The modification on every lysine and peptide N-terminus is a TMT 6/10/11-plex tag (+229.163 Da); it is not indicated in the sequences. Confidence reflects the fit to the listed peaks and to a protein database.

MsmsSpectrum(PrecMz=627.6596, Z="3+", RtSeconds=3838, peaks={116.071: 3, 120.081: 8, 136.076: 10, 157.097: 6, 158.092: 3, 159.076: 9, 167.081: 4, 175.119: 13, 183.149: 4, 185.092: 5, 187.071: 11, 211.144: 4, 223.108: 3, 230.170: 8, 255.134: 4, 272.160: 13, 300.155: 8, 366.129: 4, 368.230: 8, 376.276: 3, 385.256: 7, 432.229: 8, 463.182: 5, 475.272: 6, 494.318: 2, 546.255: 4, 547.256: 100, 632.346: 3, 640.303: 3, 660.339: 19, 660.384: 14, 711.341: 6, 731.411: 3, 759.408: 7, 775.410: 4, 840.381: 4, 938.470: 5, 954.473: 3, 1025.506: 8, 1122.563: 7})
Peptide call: SDDIVPSYDFQPIR (confident, 99%)
Molecular formula: C82[13C]4H130N19[15N]O27 | Calculated mass: 1879.9519 Da | Intensity explained: 77% | Cleavages seen: 10 of 13 | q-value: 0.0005 | Species: Pisum sativum
Peak labels:
ion	m/z
imm F	120.08
imm Y	136.08
int PS-28	157.10
y(1)-17	158.09
int PS-18	167.08
y(1)	175.12
int PI-28	183.15
int PS	185.09
int PI	211.14
whole tag	230.17
int SYD	366.13
y(3)-17	368.23
y(3)	385.26
b(2)	432.23
int PSYD	463.18
b(3)	547.26
a(4)	632.35
b(4)	660.34
y(5)	660.38
a(5)	731.41
b(5)	759.41
y(6)	775.41
y(7)	938.47
y(8)	1025.51
y(9)	1122.56

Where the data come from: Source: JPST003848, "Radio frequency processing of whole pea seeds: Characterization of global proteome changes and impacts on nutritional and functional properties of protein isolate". This sample is of Lathyrus oleraceus subsp. oleraceus origin. Proteolytic enzyme: trypsin. Tandem mass spectra were obtained on Q Exactive by means of HCD fragmentation.